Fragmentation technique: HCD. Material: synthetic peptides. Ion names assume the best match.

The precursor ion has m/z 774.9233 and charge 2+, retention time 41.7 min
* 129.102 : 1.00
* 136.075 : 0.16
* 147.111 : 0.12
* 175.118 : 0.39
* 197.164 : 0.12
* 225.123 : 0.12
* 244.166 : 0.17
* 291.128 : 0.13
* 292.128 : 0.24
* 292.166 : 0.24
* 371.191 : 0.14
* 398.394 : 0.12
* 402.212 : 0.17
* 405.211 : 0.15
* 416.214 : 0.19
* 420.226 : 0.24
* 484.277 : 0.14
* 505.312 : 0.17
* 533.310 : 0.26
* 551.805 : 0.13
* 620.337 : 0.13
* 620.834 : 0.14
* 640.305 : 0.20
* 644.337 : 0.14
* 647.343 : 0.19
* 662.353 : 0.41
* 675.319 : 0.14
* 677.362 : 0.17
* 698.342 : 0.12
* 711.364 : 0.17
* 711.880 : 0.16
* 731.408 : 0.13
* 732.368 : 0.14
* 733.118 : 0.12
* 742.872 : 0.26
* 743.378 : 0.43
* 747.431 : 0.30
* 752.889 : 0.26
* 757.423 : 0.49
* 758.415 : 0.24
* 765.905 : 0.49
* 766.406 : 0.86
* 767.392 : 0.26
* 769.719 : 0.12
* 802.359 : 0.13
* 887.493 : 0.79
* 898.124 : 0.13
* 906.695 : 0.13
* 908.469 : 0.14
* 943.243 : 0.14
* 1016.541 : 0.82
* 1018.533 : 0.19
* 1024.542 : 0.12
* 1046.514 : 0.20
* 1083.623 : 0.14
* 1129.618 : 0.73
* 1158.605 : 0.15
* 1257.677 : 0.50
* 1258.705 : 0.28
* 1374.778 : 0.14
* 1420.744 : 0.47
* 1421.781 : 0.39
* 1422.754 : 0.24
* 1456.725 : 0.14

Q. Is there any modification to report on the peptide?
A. No, there is none to report.

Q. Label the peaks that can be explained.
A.
  136.075 imm(Y)
  175.118 y(1)
  292.128 internal YQ
  292.166 b(2)
  371.191 internal QLE
  402.212 b(3)-H2O
  405.211 internal YQL
  420.226 b(3)
  484.277 internal QLEL
  505.312 a(4)
  533.310 b(4)
  620.337 y(10)-H2O 2+
  620.834 y(10)-NH3 2+
  644.337 b(5)-H2O
  662.353 b(5)
  677.362 y(5)
  757.423 b(6)-H2O
  758.415 b(6)-NH3
  765.905 precursor-H2O 2+
  766.406 precursor-NH3 2+
  887.493 y(7)
  1016.541 y(8)
  1129.618 y(9)
  1257.677 y(10)
  1420.744 y(11)

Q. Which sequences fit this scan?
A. KYQLELPPLYER
Probability: 99%